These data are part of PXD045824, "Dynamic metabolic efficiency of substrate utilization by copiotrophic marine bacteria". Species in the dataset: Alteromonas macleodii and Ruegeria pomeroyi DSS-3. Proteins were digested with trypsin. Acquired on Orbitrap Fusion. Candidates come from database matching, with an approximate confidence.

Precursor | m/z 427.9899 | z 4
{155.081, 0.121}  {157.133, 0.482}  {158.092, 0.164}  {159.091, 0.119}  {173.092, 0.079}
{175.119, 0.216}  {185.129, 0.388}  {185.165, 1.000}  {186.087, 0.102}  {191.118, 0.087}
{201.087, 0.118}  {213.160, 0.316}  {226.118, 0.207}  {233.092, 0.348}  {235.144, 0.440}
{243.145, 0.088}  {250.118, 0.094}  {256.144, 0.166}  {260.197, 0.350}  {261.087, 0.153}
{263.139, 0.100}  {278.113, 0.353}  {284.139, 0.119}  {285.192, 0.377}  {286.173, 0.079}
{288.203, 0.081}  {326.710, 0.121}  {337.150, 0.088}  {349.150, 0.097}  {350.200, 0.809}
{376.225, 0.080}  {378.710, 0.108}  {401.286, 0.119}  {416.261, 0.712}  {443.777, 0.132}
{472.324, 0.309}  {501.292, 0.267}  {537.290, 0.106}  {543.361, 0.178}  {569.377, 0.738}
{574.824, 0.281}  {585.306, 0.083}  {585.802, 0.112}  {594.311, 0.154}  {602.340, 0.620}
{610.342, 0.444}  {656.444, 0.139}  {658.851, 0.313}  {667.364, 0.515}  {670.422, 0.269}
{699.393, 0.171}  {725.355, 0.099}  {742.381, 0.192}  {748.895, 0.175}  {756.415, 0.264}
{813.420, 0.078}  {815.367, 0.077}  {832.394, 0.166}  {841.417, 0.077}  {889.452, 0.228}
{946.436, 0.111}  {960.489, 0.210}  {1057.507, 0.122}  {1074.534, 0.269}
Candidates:
- IVYNAFDRVENKIK (99%)
PTMs: none; Molecular formula: C78H125N21O22; Mass error: -0.2 ppm; Bond coverage: 7 of 13; Source protein: Small ribosomal subunit protein uS7 (rpsG, Q5LMR3); Residues: 42-55; Taxon: Ruegeria pomeroyi; Residues the ladder does not order: I1-V2, R8-K12, I13-K14
Peaks accounted for: {"a2": 185.165, "y11++": 667.364, "y10++": 610.342, "y2": 260.197, "b2": 213.160, "y11-NH3++": 658.851, "y9++": 574.824, "y8++": 501.292, "y12++": 748.895, "y7++": 443.777, "YNA internal": 349.150, "b3": 376.225}